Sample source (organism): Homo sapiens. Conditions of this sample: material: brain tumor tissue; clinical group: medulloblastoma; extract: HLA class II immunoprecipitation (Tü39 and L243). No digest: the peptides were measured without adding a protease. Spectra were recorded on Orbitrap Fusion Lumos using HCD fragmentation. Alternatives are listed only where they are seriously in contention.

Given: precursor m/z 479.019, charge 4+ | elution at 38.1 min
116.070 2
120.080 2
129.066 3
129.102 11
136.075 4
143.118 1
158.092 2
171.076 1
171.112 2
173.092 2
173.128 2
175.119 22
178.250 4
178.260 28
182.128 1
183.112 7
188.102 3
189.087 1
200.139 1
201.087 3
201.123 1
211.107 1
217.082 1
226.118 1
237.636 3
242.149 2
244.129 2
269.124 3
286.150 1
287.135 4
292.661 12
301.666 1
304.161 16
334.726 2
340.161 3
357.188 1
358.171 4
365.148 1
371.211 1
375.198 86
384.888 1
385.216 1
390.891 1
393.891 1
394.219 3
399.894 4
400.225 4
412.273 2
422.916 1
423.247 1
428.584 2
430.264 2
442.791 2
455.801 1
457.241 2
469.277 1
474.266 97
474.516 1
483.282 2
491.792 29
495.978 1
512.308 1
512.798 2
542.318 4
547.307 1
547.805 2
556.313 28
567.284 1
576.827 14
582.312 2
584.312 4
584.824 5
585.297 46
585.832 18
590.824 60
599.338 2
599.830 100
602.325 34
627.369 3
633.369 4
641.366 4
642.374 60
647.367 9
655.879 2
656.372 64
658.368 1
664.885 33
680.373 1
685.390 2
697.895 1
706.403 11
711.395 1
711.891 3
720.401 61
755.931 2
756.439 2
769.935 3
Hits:
1) AKLRRELDESLQVAER: near certain
Chemical formula: C80H141N27O27
Theoretical neutral mass: 1912.0490 Da
Bond coverage: 9 of 15
Organism: Homo sapiens
Observed mass: 1912.047 Da
Ions assigned: 143.118 (VA-CO internal); 158.092 (y1-NH3+); 171.112 (VA internal); 173.092 (AE-CO internal); 173.128 (SL-CO internal); 175.119 (y1+); 182.128 (b2-H2O+); 183.112 (b2-NH3+); 188.102 (y3++); 189.087 (ES-CO internal); 200.139 (b2+); 201.087 (AE internal); 201.123 (SL internal); 217.082 (ES internal); 237.636 (y4++); 242.149 (LQ internal); 286.150 (y2-H2O+); 287.135 (y2-NH3+); 292.661 (y5-H2O++); 301.666 (y5++); 304.161 (y2+); 357.188 (y3-H2O+); 358.171 (y3-NH3+); 371.211 (b9+++); 375.198 (y3+); 400.225 (b10+++); 457.241 (y4-NH3+); 474.266 (y4+); 474.516 (prec-H2O++++); 483.282 (b8-NH3++); 491.792 (b8++); 547.307 (b9-H2O++); 547.805 (b9-NH3++); 556.313 (b9++); 584.312 (y5-H2O+); 585.297 (y5-NH3+); 590.824 (b10-H2O++); 599.830 (b10++); 602.325 (y5+); 647.367 (b11-H2O++); 656.372 (b11++); 711.395 (b12-H2O++); 711.891 (b12-NH3++); 720.401 (b12++); 769.935 (b13++)